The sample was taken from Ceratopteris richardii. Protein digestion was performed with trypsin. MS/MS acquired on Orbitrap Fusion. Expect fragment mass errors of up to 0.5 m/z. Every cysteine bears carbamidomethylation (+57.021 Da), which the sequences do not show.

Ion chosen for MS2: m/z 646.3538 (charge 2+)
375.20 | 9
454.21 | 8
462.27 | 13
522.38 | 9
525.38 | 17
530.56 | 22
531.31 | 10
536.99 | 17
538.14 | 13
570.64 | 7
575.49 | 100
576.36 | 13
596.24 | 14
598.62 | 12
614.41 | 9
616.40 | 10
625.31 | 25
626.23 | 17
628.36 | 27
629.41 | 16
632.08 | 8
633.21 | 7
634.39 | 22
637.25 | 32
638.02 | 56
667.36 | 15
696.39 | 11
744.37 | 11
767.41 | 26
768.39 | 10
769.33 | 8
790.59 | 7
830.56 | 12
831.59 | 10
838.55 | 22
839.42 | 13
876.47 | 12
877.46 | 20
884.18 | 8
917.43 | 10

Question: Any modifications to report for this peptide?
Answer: None.

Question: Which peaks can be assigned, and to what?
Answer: 375.20 is y3 | 454.21 is b5 | 462.27 is y4 | 525.38 is b6 | 575.49 is y11²⁺ | 625.31 is y5 | 637.25 is precursor-H2O²⁺ | 667.36 is b8 | 696.39 is y6 | 767.41 is y7 | 768.39 is y7 iso1 | 830.56 is b9 | 838.55 is y8 | 839.42 is y8 iso1 | 917.43 is b10

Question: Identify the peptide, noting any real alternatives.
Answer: AAPTLAAAYSISR
Match probability: 99%

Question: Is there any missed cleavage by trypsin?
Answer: None were missed.

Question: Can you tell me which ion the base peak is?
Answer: The annotation at m/z 575.49 is y11²⁺, which stands for the last 11 residues (PTLAAAYSISR), charge 2+.

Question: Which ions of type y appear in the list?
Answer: y3, y4, y5, y6, y7, y8 and y11.